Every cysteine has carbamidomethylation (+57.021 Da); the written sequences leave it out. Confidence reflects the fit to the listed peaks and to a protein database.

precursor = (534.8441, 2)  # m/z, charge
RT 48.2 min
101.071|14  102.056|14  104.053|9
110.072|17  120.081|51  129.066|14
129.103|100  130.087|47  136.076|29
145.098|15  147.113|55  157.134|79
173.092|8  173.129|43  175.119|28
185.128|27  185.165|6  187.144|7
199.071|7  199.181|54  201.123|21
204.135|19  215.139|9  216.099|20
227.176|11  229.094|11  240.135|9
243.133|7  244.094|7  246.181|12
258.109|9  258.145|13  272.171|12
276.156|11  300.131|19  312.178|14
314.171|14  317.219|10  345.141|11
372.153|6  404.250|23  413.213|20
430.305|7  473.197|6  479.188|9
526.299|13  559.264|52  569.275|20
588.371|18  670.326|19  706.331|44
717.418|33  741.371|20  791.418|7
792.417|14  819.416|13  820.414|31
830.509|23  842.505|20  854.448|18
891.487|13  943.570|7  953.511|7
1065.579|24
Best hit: IINNALLLGK
Estimated confidence: firm
Formula: C49H89N13O13; Intensity explained: 25%; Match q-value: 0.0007; Protein match: DUF4760 domain-containing protein (FUT82_05135, A0AAE6M8E1); Order taken from the database: N3-A5
Ions assigned: 129.103 y1-H2O | 147.113 y1 | 199.181 a2 | 130.087 y1-NH3 | 842.505 y8 | 204.135 y2 | 526.299 b5 | 227.176 b2 | 317.219 y3 | 430.305 y4

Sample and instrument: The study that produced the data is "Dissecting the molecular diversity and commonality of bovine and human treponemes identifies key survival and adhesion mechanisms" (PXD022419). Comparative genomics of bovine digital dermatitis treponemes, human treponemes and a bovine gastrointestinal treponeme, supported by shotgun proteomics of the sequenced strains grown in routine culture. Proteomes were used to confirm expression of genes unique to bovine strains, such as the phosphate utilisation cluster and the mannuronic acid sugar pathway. Sample details: material: cell pellet. Protease: trypsin. Instrument used: Q Exactive.